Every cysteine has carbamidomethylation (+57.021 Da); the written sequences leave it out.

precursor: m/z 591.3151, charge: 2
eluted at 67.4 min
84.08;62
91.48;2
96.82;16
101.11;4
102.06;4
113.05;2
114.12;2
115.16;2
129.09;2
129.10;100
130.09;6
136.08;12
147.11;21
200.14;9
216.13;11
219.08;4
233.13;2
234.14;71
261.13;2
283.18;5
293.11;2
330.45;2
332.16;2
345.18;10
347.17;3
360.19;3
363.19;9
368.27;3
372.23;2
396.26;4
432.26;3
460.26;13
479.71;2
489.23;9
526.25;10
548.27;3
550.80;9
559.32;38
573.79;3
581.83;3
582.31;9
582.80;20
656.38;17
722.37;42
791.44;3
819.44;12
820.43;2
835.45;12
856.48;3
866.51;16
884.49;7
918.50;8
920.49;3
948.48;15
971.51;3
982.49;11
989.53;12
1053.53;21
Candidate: KAM[+15.9949]LPVYESK
Conf.: firm, 99%
Modified residues: oxidation on M3; Molecular formula: C53H88N12O16S; Error: -0.5 ppm; Explained intensity: 88%; Backbone bonds with an ion: 8 of 9; Measured neutral mass: 1180.616 Da
Fragment annotation: imm(K-NH3) 84.08, a1+ 101.11, imm(E) 102.06, y1-H2O+ 129.10, y1-NH3+ 130.09, imm(Y) 136.08, y1+ 147.11, b2+ 200.14, y2-H2O+ 216.13, AM[+15.9949] internal 219.08, M[+15.9949]L-CO internal 233.13, y2+ 234.14, M[+15.9949]L internal 261.13, b3-CH4SO+ 283.18, YE internal 293.11, AM[+15.9949]L internal 332.16, y3-H2O+ 345.18, b3+ 347.17, PVY internal 360.19, y3+ 363.19, b4-CH4SO+ 396.26, a4+ 432.26, b4+ 460.26, PVYE internal 489.23, y4+ 526.25, precursor-CH4SO++ 559.32, precursor-H2O++ 582.31, precursor-NH3++ 582.80, b6+ 656.38, y6+ 722.37, a7+ 791.44, b7+ 819.44, y7+ 835.45, b8-CH4SO+ 884.49, a8+ 920.49, b8+ 948.48, b9-CH4SO+ 971.51, y8+ 982.49, y9-CH4SO+ 989.53, y9+ 1053.53

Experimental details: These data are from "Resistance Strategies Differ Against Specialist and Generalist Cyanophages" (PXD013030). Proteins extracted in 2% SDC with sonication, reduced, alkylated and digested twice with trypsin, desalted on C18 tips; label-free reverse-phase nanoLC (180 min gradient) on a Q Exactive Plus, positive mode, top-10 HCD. Enzymatic digestion was performed using trypsin. The data were collected using HCD fragmentation.